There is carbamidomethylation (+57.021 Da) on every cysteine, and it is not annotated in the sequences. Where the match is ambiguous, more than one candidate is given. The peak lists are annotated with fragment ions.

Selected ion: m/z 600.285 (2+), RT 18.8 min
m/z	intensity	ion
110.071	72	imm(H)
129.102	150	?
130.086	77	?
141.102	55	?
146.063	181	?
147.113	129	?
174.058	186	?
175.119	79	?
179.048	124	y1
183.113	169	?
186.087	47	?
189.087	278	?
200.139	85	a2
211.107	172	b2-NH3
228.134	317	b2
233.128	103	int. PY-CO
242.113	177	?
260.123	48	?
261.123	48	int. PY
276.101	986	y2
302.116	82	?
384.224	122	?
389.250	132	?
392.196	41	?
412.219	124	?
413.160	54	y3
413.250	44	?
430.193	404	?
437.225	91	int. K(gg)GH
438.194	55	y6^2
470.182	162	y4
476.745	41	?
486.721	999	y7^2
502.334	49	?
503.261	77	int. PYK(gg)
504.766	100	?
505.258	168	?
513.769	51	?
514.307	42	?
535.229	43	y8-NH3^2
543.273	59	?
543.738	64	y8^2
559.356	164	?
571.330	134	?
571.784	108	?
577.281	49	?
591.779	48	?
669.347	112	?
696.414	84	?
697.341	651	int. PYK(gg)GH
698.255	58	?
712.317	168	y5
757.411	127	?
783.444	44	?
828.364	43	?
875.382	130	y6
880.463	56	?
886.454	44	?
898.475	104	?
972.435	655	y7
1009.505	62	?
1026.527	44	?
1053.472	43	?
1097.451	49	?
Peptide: INPYK(gg)GHPC [0.99]
Modified residues: a diglycine remnant of ubiquitin on K5
Molecular formula: C52H78N16O15S
Calculated monoisotopic mass: 1198.5553 Da
Cleavages seen: 8 of 8
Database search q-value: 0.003
Termini: one end was not made by the enzyme
Order not fixed by the main ion series: none

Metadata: The sample analysed here came from Phaffia rhodozyma. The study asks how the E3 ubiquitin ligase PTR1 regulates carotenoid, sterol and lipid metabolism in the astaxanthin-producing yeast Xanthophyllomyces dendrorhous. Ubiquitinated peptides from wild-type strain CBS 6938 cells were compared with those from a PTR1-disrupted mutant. Sample conditions: strain: CBS 6938; material: cells; time: 12 h culture; extract: K-ε-GG ubiquitin remnant peptide enrichment. The proteins were cleaved with trypsin. Acquired on Q Exactive HF-X with HCD.